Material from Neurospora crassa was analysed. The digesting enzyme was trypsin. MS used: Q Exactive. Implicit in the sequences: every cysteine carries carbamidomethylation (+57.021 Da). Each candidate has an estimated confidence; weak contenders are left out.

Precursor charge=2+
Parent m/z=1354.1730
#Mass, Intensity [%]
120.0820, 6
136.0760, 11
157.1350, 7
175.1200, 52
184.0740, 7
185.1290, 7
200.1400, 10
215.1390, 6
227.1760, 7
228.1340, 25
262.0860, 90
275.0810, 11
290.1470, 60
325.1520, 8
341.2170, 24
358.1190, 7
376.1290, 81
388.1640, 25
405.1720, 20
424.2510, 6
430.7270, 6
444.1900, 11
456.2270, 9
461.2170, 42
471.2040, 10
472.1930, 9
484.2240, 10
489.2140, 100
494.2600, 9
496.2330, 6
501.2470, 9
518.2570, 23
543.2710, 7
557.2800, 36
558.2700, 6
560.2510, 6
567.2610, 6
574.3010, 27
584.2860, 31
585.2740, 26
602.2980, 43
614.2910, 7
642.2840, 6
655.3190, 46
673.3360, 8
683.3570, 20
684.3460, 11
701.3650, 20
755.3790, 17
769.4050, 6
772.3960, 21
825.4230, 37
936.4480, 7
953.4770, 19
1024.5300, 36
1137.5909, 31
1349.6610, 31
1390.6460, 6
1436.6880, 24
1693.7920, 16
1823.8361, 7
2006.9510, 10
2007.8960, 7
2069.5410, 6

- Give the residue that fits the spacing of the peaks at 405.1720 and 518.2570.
  Measured gap 113.0850 versus residue mass 113.0841: a match to leucine or isoleucine (L/I).

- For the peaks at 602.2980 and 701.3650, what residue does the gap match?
  Observed 99.0670, residue mass 99.0684, matched to valine (V).

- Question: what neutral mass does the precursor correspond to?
  M = (m/z − 1.00728) × 2 = 2706.331 Da.

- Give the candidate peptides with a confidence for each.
  #1 TCNLLVAIEEQSPDIAQGLHLDDR | 0.99

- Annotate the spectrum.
  int(AI-CO) at 157.1350; y1 at 175.1200; int(AI) at 185.1290; int(NL-CO) at 200.1400; int(LL) at 227.1760; int(NL) at 228.1340; b2 at 262.0860; int(CN) at 275.0810; y2 at 290.1470; int(NLL) at 341.2170; b3-H2O at 358.1190; b3 at 376.1290; int(CNL) at 388.1640; y3 at 405.1720; a4 at 461.2170; b4-H2O at 471.2040; b4-NH3 at 472.1930; b4 at 489.2140; int(CNLL) at 501.2470; y4 at 518.2570; a5 at 574.3010; b5-H2O at 584.2860; b5-NH3 at 585.2740; b5 at 602.2980; y5 at 655.3190; b6-H2O at 683.3570; b6-NH3 at 684.3460; b6 at 701.3650; b7-NH3 at 755.3790; b7 at 772.3960; y7 at 825.4230; y8-NH3 at 936.4480; y8 at 953.4770; y9 at 1024.5300; y10 at 1137.5909; y12 at 1349.6610; y13 at 1436.6880; y15 at 1693.7920; y18 at 2006.9510

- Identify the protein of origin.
  S-adenosylmethionine synthase (eth-1, P48466), residues 102 to 125.

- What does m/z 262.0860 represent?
  m/z 262.0860 represents b2, namely the first 2 residues (TC), charge 1+.

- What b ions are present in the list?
  b2, b3, b4, b5, b6 and b7.

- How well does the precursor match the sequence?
  Against the calculated m/z of 1354.1714, the error is +1.2 ppm.